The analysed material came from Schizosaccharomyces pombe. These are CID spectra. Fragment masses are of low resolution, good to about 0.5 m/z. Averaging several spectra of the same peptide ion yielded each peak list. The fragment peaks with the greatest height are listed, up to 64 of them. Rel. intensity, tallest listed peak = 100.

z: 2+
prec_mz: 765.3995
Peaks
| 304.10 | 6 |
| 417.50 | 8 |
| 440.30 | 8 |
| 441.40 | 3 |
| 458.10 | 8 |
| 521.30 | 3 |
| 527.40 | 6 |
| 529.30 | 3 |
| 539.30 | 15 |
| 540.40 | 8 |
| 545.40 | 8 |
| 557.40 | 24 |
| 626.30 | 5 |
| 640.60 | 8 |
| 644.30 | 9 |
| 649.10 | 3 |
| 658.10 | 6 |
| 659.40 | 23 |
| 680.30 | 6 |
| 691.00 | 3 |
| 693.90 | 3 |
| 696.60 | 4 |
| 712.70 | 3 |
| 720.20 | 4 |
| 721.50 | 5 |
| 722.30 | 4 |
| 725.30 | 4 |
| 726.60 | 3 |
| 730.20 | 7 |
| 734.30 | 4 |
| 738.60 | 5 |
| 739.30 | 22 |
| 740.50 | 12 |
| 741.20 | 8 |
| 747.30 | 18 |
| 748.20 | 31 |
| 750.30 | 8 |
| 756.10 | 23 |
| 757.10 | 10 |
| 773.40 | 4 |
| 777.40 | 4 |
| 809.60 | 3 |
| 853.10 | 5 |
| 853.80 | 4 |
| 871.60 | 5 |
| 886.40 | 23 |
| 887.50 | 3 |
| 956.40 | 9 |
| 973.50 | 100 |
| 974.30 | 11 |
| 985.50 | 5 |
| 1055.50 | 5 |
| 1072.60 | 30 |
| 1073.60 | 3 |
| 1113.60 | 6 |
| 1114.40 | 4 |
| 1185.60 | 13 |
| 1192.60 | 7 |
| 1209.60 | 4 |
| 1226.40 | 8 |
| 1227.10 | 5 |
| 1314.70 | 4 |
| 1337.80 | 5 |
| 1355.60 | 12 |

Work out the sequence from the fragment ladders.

The neutral mass is 1528.784 Da for the 2+ precursor at m/z 765.3995.

y series, read from the C-terminus, starting from water plus a proton (19.018):
y2 304.10: +285.08 = possibly E + R, or V + W
y3 417.50: +113.40 = L/I
y4 545.40: +127.90 = K/Q
y5 659.40: +114.00 = N
y6 773.40: +114.00 = N
y7 886.40: +113.00 = L/I
y8 973.50: +87.10 = S
y9 1072.60: +99.10 = V
y10 1185.60: +113.00 = L/I
y11 1314.70: +129.10 = E
Difference between MH+ and the last y ion: 215.09 = possibly K/Q + S, or N + T

Series: b; read from: N-terminus; start: a proton (1.007):
b ion 458.10: +457.09 = an open gap
b ion 557.40: +99.30 = V
b ion 644.30: +86.90 = S
b ion 871.60: +227.30 = possibly A + R, or K/Q + V, or L/I + N
b ion 985.50: +113.90 = N
b ion 1113.60: +128.10 = K/Q
b ion 1226.40: +112.80 = L/I
b ion 1355.60: +129.20 = E
(MH+ - H2O) less the final b ion: 156.18 = R

The steps fix {215.09}ELVSLNN(K/Q)LER, where a mass stands for residues that they leave open. Leu and Ile weigh the same, so both are written L.

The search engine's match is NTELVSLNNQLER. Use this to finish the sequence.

- NT: calculated 215.091, observed 215.09
Total: 1528.785 Da calculated, 1528.784 Da from the precursor.

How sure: 99%
Fragment annotation: 304.10 -> y_2, 417.50 -> y_3, 545.40 -> y_4, 659.40 -> y_5, 773.40 -> y_6, 886.40 -> y_7, 973.50 -> y_8, 1072.60 -> y_9, 1185.60 -> y_10, 1314.70 -> y_11, 458.10 -> b_4, 557.40 -> b_5, 644.30 -> b_6, 871.60 -> b_8, 985.50 -> b_9, 1113.60 -> b_10, 1226.40 -> b_11, 1355.60 -> b_12, 527.40 -> y_4-H2O, 956.40 -> y_8-NH3, 1055.50 -> y_9-NH3, 440.30 -> b_4-H2O, 539.30 -> b_5-H2O, 626.30 -> b_6-H2O, 739.30 -> b_7-H2O, 1209.60 -> b_11-NH3, 529.30 -> a_5, 441.40 -> b_4-H2O isotope, 887.50 -> y_7 isotope, 1073.60 -> y_9 isotope, 1114.40 -> b_10 isotope